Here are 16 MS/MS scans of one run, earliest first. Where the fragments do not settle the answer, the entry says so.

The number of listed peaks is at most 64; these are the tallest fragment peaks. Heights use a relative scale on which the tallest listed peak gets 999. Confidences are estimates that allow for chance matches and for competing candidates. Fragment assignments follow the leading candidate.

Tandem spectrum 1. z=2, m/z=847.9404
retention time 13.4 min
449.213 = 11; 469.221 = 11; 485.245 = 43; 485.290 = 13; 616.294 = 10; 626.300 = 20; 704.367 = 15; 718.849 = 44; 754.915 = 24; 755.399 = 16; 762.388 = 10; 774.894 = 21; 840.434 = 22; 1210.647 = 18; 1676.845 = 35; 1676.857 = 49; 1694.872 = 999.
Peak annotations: y11 = 1210.647; y14++ = 754.915; b5 = 485.245; b15++ = 774.894; p = 1694.872
ID: ADAARPPPPSHNSHLK, probability 0.60 / anything else, probability 0.40

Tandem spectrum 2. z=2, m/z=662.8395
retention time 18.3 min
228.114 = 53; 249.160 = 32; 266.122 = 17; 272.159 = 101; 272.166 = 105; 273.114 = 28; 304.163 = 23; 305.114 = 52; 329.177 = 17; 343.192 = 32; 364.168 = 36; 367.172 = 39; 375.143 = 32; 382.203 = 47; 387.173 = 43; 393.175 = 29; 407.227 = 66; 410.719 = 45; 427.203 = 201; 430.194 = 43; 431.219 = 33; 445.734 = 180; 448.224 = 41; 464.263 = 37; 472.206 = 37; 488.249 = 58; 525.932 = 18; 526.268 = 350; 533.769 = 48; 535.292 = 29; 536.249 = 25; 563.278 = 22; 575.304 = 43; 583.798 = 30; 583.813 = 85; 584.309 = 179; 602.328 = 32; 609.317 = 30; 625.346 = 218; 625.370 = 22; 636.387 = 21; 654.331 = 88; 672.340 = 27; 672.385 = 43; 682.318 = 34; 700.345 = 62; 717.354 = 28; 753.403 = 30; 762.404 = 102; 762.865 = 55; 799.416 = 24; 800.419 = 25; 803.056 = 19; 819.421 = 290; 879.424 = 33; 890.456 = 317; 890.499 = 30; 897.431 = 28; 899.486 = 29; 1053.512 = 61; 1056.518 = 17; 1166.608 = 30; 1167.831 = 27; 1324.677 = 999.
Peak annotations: y3 = 427.203; y4 = 526.268; y5 = 625.346; y6 = 762.404; y7 = 819.421; y8 = 890.456; y8++ = 445.734; y9 = 1053.512; y10 = 1166.608; y10++ = 583.813; b3 = 272.159; b6 = 563.278; b7 = 700.345; b8 = 799.416; y10-NH3++ = 575.304; b5-H2O = 488.249; b7-H2O = 682.318; p-NH3++ = 654.331; p = 1324.677
ID: SALYAGHVVHDR, probability 0.99
PTMs: none; Intensity explained: 66%; Order not fixed by the main ion series: S1-A2, H10-R12

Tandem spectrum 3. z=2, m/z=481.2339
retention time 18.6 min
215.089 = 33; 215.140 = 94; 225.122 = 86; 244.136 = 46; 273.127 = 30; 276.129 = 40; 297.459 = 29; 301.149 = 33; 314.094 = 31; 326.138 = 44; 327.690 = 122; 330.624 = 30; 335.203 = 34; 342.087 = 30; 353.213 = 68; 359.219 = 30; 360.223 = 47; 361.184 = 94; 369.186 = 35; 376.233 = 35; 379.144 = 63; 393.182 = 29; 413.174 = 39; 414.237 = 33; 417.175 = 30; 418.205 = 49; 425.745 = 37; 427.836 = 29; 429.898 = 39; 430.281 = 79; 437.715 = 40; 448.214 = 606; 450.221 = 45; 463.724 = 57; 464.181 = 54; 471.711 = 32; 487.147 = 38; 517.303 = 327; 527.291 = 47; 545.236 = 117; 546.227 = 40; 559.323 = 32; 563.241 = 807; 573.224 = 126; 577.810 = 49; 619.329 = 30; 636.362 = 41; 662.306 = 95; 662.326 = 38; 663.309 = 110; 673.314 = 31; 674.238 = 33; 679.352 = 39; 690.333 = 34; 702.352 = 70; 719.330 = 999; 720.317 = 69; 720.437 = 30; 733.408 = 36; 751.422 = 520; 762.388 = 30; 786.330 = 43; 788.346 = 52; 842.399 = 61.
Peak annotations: y3 = 361.184; y4 = 448.214; y5 = 563.241; y6 = 662.306; y7 = 719.330; b2-H2O = 225.122; a2 = 215.140
ID: ELGVDSEGR, probability 0.99
PTMs: none; Intensity explained: 45%; Order not fixed by the main ion series: E1-L2, E7-R9

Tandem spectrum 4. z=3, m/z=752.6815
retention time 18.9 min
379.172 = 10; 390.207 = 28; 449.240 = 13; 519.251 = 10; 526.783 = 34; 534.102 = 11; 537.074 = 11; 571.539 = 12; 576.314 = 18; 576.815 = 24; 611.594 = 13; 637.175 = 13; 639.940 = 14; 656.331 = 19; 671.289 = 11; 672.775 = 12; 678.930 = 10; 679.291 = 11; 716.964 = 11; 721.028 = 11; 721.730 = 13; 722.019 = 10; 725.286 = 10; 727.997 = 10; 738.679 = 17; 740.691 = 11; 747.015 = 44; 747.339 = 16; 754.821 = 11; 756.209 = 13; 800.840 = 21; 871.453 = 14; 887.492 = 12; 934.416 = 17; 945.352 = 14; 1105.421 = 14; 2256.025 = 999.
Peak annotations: y4 = 390.207; y5 = 519.251; y6 = 679.291; y9 = 1105.421; y11++ = 671.289; y14++ = 800.840; b10++ = 526.783; b11++ = 576.314; b12++ = 656.331; b9-H2O++ = 449.240; p-NH3+++ = 747.015; p = 2256.025; b11++ M+1 = 576.815
ID: RTGVLEGTTHVC(+57.02)EHC(+57.02)EGTGR, probability 0.90
PTMs: carbamidomethylation on C12 and carbamidomethylation on C15; Intensity explained: 81%; Order not fixed by the main ion series: R1-E6, G7-T9, E13-H14, G17-R20

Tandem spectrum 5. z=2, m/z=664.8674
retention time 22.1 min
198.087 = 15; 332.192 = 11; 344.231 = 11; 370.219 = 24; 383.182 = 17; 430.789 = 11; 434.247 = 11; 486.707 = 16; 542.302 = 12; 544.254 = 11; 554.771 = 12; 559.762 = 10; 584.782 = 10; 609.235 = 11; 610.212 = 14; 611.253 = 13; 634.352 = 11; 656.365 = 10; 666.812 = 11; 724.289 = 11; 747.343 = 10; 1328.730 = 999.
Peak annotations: b4 = 370.219; b11++ = 542.302; p-NH3++ = 656.365; p = 1328.730
ID: VGGRAEAVELTAR, probability 0.60 / anything else, probability 0.40

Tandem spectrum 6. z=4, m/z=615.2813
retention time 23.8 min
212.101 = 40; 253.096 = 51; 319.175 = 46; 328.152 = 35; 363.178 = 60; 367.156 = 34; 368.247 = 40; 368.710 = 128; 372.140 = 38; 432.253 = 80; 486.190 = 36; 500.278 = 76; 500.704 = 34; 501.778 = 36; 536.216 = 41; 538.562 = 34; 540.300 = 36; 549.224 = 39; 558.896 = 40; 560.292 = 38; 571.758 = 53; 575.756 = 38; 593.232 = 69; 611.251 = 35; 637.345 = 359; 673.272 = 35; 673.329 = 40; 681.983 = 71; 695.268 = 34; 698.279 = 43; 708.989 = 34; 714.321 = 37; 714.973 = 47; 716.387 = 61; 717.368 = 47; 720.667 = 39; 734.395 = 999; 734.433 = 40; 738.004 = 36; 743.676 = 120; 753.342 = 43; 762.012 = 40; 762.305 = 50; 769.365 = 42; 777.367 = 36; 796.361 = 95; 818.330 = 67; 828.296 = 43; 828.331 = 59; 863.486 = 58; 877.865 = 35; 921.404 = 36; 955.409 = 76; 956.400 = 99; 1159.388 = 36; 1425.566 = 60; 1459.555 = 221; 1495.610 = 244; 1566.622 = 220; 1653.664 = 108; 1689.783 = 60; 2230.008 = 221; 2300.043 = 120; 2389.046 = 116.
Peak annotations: y4 = 540.300; y5 = 637.345; y5++ = 319.175; y6 = 734.395; y8++ = 500.278; y14 = 1689.783; y19+++ = 743.676; y20 = 2300.043; y21+++ = 796.361; b14 = 1459.555; b21+++ = 762.012; y6-NH3 = 717.368; b3-H2O = 212.101; internal-HD = 253.096; internal-PPFFA = 560.292
ID: ASAADTHDHAHDDDHKPPFFAR, probability 0.90
PTMs: none; Intensity explained: 44%; Order not fixed by the main ion series: A4-D8, H9-D14, H15-K16, F19-A21

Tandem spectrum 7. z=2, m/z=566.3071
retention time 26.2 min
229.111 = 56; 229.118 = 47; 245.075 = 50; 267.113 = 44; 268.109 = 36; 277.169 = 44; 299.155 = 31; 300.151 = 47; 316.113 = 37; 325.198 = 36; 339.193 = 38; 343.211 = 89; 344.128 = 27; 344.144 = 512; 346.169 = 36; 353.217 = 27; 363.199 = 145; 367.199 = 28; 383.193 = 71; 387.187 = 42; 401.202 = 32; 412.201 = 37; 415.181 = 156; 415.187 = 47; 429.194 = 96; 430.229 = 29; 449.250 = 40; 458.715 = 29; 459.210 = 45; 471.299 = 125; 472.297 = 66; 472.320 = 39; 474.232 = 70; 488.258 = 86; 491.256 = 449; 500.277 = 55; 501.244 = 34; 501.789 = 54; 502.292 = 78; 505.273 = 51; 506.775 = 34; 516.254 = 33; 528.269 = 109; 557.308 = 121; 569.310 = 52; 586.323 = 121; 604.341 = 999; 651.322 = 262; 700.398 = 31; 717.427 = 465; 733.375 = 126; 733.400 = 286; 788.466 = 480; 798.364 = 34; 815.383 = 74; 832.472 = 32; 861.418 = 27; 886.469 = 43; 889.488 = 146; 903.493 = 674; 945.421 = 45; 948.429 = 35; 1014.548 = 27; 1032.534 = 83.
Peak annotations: y3 = 343.211; y4 = 471.299; y5 = 586.323; y6 = 733.400; y6++ = 367.199; y7 = 832.472; y8 = 889.488; y9++ = 501.789; b3 = 300.151; b8 = 886.469; y3-H2O = 325.198; y5-NH3 = 569.310; p-H2O++ = 557.308
ID: ELGVFDKPAR, probability 0.90
PTMs: none; Intensity explained: 16%; Order not fixed by the main ion series: A9-R10
Probable second peptide in the scan: VEDAILQSTR [z=2] - b2 = 229.118; b3 = 344.144; y3 = 363.199; b4 = 415.181; y4 = 491.256; b5 = 528.269; y5 = 604.341; y6 = 717.427; y7 = 788.466; y8 = 903.493; y9 = 1032.534

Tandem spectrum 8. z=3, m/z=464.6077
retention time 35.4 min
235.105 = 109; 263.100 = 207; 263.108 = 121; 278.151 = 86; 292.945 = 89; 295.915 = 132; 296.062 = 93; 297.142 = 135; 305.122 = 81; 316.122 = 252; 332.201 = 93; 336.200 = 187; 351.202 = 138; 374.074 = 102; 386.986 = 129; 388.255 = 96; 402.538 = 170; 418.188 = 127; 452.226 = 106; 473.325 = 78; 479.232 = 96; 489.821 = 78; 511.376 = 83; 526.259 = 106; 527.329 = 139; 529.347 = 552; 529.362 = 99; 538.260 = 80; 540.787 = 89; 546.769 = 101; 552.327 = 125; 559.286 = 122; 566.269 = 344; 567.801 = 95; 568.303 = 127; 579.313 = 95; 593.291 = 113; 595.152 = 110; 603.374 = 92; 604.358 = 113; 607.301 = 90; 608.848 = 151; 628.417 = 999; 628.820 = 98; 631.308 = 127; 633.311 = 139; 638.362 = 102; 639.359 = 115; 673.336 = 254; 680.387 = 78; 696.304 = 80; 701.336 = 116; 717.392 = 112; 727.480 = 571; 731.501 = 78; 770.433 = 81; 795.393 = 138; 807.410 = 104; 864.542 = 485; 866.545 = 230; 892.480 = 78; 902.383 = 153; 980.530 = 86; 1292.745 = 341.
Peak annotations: y5 = 529.347; y6 = 628.417; y7 = 727.480; y8 = 864.542; y12 = 1292.745; y12-NH3++ = 638.362
ID: VSNNLHVVGALLR, probability 0.90
PTMs: none; Intensity explained: 30%; Order not fixed by the main ion series: S2-L5, G9-R13

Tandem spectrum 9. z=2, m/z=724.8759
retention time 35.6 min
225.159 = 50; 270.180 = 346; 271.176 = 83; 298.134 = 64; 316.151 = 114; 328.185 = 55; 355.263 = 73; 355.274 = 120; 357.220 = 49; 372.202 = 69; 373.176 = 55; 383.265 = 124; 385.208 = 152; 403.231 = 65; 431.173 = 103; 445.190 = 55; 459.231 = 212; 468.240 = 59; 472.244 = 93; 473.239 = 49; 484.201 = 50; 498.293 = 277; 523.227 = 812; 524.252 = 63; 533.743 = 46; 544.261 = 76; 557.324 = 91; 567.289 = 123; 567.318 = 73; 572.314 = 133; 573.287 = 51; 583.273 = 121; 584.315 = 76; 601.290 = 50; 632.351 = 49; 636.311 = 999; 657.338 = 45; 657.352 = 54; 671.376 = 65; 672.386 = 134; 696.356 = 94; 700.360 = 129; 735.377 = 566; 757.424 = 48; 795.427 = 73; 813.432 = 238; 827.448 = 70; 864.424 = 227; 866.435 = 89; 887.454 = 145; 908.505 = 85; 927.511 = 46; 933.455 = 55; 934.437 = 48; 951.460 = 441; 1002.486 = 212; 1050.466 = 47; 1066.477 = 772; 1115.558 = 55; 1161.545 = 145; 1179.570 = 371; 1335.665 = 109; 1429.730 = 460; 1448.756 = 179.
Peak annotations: y4 = 523.227; y5 = 636.311; y6 = 735.377; y7 = 864.424; y8 = 951.460; y9 = 1066.477; y9++ = 533.743; y10 = 1179.570; y12 = 1335.665; b3 = 270.180; b4 = 383.265; b5 = 498.293; b8 = 813.432; y4-CH4SO = 459.231; y5-CH4SO = 572.314; y8-CH4SO = 887.454; y8-H2O = 933.455; y8-NH3 = 934.437; y9-CH4SO = 1002.486; y10-CH4SO = 1115.558; y10-H2O = 1161.545; b6-H2O = 567.318; b7-H2O = 696.356; b8-H2O = 795.427; b9-H2O = 908.505; internal-LDS = 316.151; internal-VLD = 328.185; internal-GVLD = 385.208; internal-DSEV = 431.173; internal-LDSE = 445.190
ID: LGVLDSEVISM(+15.99)NR, probability 0.99
PTMs: oxidation on M11; Intensity explained: 71%; Order not fixed by the main ion series: G2-V3, S10-R13

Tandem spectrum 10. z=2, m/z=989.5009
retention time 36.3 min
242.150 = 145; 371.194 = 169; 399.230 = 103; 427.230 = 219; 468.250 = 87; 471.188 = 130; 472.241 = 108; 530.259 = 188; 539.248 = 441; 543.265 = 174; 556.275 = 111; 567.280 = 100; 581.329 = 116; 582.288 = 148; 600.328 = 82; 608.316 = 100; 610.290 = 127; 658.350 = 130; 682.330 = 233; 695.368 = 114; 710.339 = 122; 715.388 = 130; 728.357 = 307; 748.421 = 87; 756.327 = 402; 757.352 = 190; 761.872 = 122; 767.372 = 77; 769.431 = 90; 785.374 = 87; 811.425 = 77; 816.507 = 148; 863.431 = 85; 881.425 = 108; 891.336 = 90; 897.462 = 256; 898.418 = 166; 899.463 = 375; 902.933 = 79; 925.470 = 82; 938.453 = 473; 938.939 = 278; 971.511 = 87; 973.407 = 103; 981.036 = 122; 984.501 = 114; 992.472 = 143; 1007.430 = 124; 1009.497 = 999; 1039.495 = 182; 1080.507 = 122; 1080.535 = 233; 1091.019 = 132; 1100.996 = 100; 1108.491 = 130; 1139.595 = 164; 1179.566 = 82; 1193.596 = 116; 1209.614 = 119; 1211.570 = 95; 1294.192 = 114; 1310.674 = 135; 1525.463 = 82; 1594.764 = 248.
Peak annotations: y7 = 756.327; y9 = 1009.497; y10 = 1080.535; y11 = 1193.596; b5 = 427.230; b6 = 556.275; b8 = 728.357; b9 = 785.374; y9-NH3 = 992.472; b6-NH3 = 539.248; b7-NH3 = 610.290; b8-H2O = 710.339; b9-H2O = 767.372; b10-NH3 = 881.425; internal-AGL = 242.150; internal-AGLE = 371.194
ID: NAAGLEATGIAPRPPAIDDE, probability 0.90
PTMs: none; Intensity explained: 36%; Order not fixed by the main ion series: N1-L5, A7-T8, P12-R13, P14-E20

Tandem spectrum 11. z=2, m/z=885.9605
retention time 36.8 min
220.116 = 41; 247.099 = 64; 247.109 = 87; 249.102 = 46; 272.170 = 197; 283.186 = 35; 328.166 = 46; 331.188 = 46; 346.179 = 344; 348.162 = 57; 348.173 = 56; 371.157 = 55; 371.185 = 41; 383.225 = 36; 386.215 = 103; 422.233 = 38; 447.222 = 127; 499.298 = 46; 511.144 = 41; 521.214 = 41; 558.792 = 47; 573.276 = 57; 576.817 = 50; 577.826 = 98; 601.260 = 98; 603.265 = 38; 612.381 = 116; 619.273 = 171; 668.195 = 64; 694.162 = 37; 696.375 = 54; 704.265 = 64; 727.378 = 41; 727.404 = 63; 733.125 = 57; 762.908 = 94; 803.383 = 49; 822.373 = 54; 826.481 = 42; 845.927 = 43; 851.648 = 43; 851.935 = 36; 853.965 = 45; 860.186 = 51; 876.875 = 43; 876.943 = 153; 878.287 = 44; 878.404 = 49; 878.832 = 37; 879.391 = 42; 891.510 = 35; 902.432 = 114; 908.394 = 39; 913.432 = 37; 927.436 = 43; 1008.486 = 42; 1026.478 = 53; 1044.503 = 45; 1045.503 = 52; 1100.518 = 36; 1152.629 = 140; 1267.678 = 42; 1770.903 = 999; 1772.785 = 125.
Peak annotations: y2 = 272.170; y3 = 386.215; y4 = 499.298; y5 = 612.381; y6 = 727.404; y7 = 826.481; y10 = 1152.629; y10++ = 576.817; y11 = 1267.678; y14++ = 762.908; b2 = 247.109; b3 = 346.179; b4 = 447.222; b6 = 619.273; b10 = 1044.503; b3-H2O = 328.166; b4-CH4SO = 383.225; b6-H2O = 601.260; b9-H2O = 927.436; b10-H2O = 1026.478; p-H2O++ = 876.943; p = 1770.903; internal-TGDP = 371.157; b10 M+1 = 1045.503
ID: M(+15.99)VVTGDPTQVDLLNPR, probability 0.99
PTMs: oxidation on M1; Intensity explained: 61%; Order not fixed by the main ion series: M1-V2, P7-Q9, P15-R16

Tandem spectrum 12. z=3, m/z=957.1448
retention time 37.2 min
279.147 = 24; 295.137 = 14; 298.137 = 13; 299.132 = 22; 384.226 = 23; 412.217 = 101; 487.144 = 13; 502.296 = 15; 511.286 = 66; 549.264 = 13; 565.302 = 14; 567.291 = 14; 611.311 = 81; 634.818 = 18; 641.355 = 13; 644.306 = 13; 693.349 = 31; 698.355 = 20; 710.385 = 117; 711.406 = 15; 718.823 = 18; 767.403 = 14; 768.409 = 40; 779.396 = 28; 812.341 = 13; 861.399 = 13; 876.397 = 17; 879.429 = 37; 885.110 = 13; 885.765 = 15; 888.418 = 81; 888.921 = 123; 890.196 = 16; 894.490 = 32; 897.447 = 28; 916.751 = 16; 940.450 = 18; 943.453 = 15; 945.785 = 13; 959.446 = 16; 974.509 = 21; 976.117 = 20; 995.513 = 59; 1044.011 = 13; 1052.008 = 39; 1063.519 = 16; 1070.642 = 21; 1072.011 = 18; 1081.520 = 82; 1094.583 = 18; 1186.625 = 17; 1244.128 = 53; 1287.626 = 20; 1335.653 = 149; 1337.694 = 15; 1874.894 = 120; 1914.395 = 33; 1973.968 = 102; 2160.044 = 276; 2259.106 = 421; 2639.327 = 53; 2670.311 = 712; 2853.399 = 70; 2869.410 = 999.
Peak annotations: y15++ = 888.418; y16 = 1874.894; y17 = 1973.968; y18++ = 1052.008; y19 = 2160.044; y20 = 2259.106; y24 = 2670.311; y24++ = 1335.653; b6 = 611.311; b7 = 710.385; b8 = 767.403; b10 = 995.513; b11 = 1094.583; y19-NH3++ = 1072.011; b3-H2O = 279.147; b7-NH3 = 693.349; b9-NH3 = 879.429; p = 2869.410; internal-PAE = 298.137; internal-PSN = 299.132; internal-NIVG = 384.226; internal-PSNI = 412.217; internal-PSNIV = 511.286; y15++ M+1 = 888.921
ID: AQPSNIVGEVVPNPAEPPRDC(+57.02)PLC(+57.02)PR, probability 0.90
PTMs: carbamidomethylation on C21 and carbamidomethylation on C24; Intensity explained: 80%; Order not fixed by the main ion series: A1-Q2, P3-I6, P12-R26

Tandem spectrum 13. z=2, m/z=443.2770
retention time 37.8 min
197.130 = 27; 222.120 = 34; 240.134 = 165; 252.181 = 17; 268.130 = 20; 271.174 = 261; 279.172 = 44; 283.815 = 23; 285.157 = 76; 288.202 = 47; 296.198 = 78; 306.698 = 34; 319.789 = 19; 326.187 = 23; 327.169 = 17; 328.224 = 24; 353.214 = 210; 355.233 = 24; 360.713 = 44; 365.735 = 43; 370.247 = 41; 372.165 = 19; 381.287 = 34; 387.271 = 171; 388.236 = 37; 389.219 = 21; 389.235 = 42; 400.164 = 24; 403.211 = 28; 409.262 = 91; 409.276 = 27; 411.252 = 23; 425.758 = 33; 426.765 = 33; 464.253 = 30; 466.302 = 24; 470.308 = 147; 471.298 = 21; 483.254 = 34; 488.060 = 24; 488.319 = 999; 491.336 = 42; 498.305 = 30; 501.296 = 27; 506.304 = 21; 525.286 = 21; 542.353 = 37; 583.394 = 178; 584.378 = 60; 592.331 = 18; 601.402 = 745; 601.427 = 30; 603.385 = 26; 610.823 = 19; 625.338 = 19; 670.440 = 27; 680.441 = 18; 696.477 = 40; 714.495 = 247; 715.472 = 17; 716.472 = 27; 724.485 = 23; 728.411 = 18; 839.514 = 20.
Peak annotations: y2 = 288.202; y3 = 387.271; y4 = 488.319; y5 = 601.402; b3 = 285.157; y2-NH3 = 271.174; y3-NH3 = 370.247; y4-H2O = 470.308; y5-H2O = 583.394; y5-NH3 = 584.378; y6-H2O = 696.477; b3-NH3 = 268.130; internal-LLT = 328.224
ID: GNLLTVLR, probability 0.99
PTMs: none; Intensity explained: 58%; Order not fixed by the main ion series: G1-L3, L7-R8

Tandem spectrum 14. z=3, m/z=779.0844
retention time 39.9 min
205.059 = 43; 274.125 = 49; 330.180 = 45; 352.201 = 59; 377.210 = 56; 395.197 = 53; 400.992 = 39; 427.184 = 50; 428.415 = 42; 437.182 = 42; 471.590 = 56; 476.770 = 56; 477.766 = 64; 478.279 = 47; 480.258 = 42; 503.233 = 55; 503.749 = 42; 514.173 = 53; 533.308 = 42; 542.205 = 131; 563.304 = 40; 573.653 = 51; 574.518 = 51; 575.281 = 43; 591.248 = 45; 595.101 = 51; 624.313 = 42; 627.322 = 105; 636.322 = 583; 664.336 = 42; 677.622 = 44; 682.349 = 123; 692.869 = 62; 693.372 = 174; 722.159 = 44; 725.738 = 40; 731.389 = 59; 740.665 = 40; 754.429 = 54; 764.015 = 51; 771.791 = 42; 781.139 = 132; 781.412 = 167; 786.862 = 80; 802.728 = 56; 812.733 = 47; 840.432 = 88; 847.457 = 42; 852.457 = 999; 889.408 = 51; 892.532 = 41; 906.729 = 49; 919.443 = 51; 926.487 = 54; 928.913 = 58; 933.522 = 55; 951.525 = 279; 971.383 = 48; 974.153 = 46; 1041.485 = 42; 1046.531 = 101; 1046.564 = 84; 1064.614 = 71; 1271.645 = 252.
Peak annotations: y11 = 1271.645; y11++ = 636.322; y12++ = 692.869; b3 = 352.201; b7 = 682.349; b8 = 781.412; b9 = 852.457; b10 = 951.525; b11 = 1064.614; y11-H2O++ = 627.322; b6-H2O = 563.304; b7-H2O = 664.336; b10-H2O = 933.522; internal-PEAE = 427.184
ID: IHTSAATVAVLPEAEDVEIEIK, probability 0.90
PTMs: none; Intensity explained: 50%; Order not fixed by the main ion series: I1-T3, S4-T7, P12-K22

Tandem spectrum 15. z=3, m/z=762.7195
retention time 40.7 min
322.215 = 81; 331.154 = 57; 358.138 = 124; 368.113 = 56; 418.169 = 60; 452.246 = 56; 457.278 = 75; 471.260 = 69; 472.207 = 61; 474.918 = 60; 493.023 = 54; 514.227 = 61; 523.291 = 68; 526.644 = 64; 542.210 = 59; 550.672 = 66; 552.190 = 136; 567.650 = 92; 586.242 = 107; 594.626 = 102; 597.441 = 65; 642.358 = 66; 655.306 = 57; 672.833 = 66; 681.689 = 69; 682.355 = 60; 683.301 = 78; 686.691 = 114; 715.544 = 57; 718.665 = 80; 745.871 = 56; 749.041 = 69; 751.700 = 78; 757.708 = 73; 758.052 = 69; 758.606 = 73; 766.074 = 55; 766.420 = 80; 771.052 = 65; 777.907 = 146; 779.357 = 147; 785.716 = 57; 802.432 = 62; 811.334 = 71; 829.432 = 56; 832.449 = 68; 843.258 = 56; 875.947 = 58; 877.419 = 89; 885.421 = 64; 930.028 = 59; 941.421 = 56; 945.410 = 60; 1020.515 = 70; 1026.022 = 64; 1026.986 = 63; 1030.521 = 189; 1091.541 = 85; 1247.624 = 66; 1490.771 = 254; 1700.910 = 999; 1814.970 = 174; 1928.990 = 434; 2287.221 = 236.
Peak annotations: y13 = 1490.771; y14++ = 802.432; y15 = 1700.910; y16 = 1814.970; y17 = 1928.990; b4 = 472.207; b5 = 586.242; b6 = 683.301; y18-H2O++ = 1020.515; b7-NH3 = 779.357; a6 = 655.306; internal-ENN = 358.138
ID: DLENNPIGDFEFSRPTPPLK, probability 0.90
PTMs: none; Intensity explained: 39%; Order not fixed by the main ion series: D1-E3, G8-K20

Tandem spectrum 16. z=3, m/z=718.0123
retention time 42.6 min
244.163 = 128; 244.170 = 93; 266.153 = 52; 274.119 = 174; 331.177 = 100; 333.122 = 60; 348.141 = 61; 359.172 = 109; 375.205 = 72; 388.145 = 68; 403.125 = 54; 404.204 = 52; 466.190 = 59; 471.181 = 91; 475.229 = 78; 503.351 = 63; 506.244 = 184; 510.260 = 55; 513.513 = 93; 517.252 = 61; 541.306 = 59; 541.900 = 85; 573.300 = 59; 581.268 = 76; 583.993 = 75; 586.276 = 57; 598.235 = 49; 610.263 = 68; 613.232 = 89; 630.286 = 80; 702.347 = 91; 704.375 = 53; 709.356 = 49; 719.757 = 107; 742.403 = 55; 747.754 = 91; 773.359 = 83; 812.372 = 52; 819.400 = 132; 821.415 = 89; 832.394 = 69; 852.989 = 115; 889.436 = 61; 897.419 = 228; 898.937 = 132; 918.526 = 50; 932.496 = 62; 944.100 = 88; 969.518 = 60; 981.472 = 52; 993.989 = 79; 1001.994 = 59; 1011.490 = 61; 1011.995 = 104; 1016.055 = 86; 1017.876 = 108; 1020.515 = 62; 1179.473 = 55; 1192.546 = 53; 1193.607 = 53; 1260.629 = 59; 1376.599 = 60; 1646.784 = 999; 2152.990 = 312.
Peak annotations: y2 = 244.163; y6 = 704.375; y7 = 819.400; y8 = 932.496; y9++ = 510.260; y14 = 1646.784; y15++ = 897.419; b4 = 359.172; b5 = 506.244; y5-NH3 = 573.300; y12-NH3++ = 709.356; y18-H2O++ = 1001.994; a4 = 331.177; internal-NMS = 333.122
ID: MGGLFPDWTQSIDNMSKPK, probability 0.90
PTMs: none; Intensity explained: 36%; Order not fixed by the main ion series: M1-L4, P6-Q10, N14-K17, P18-K19

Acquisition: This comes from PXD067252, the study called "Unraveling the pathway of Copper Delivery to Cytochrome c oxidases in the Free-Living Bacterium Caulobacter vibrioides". Taxonomy: Caulobacter vibrioides NA1000. Conditions of this sample: strain: NA1000; material: whole cells. Peptides were produced with trypsin as the protease. Mass spectrometer: timsTOF Pro.